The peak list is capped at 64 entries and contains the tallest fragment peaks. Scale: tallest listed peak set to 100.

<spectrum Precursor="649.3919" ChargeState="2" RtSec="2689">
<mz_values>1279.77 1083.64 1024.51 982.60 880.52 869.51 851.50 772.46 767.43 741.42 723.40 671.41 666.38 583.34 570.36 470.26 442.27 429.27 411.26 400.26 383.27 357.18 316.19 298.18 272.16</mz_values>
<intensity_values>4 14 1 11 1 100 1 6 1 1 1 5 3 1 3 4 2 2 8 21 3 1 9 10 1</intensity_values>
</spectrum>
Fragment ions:
* 298.18 = b3-H2O
* 316.19 = b3
* 357.18 = PTTG internal
* 400.26 = y4
* 411.26 = b4-H2O
* 429.27 = b4
* 470.26 = PTTGI internal
* 570.36 = y6
* 671.41 = y7
* 767.43 = b8-H2O
* 772.46 = y8
* 851.50 = y9-H2O
* 869.51 = y9
* 880.52 = b9-H2O
* 982.60 = y10
* 1083.64 = y11
Leading candidate: TLTLPTTGIPVGK
Confidence: 0.99
Other candidates: none
Precursor error: +3.0 ppm
Cleavages seen: 7 of 12
Protein: Uncharacterized protein (D1632_15990, A0A3M7LA20)
Species: Chryseobacterium nematophagum
Precursor neutral mass: 1296.769 Da

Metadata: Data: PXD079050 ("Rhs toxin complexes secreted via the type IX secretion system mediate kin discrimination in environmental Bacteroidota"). Taxon: Chryseobacterium nematophagum. Conditions of this sample: material: culture supernatant (secreted proteins); genotype: wild type; time: overnight culture; extract: TCA precipitation. The protein sample was treated with trypsin for digestion. The spectra were recorded on timsTOF HT.